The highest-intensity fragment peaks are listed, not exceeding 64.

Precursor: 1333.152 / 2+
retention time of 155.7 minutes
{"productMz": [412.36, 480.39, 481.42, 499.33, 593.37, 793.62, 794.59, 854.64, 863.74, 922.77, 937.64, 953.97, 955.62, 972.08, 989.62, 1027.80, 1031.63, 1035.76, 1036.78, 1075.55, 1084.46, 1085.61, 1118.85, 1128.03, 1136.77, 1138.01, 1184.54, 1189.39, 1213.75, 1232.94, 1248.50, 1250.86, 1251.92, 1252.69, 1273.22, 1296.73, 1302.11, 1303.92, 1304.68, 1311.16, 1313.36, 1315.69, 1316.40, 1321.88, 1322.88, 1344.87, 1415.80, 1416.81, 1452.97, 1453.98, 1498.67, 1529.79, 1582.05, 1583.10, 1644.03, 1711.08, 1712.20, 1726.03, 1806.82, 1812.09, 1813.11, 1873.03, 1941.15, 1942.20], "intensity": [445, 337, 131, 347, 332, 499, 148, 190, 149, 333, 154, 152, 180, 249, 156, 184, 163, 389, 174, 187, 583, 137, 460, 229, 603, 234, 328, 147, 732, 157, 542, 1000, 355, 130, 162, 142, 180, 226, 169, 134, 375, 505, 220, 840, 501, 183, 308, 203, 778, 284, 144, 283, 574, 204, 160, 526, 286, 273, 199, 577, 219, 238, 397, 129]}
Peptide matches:
1. (cam)-LQISPEETEEMANTLESILDFAK (likely)
Neutral mass: 2664.289 Da
Assigned peaks: 412.36 -> b3, 480.39 -> y4, 499.33 -> b4, 593.37 -> y5, 793.62 -> y7, 794.59 -> y7 isotope, 854.64 -> b7, 922.77 -> y8, 937.64 -> b8-H2O, 955.62 -> b8, 1035.76 -> y9, 1036.78 -> y9 isotope, 1084.46 -> y19++, 1136.77 -> y10, 1184.54 -> y21++, 1213.75 -> b10, 1248.50 -> y22++, 1250.86 -> y11, 1251.92 -> y11 isotope, 1303.92 -> y12-H2O, 1321.88 -> y12, 1322.88 -> y12 isotope, 1344.87 -> b11, 1415.80 -> b12, 1416.81 -> b12 isotope, 1452.97 -> y13, 1453.98 -> y13 isotope, 1529.79 -> b13, 1582.05 -> y14, 1583.10 -> y14 isotope, 1711.08 -> y15, 1712.20 -> y15 isotope, 1726.03 -> b15-H2O, 1812.09 -> y16, 1813.11 -> y16 isotope, 1873.03 -> b16, 1941.15 -> y17, 1942.20 -> y17 isotope

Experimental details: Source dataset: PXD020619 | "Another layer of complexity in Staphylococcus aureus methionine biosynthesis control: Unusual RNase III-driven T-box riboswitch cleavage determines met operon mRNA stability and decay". organism=Staphylococcus aureus subsp. aureus str. Newman. The sample: strain: Newman; material: cells; medium: chemically defined medium without methionine; treatment: methionine addition after methionine deprivation; dose: 10 mM methionine; time: 60 min after methionine addition; method: Orbitrap Elite, label-free. Protease used: trypsin. Acquired with CID fragmentation. Fragment masses are of low resolution, good to about 0.5 m/z.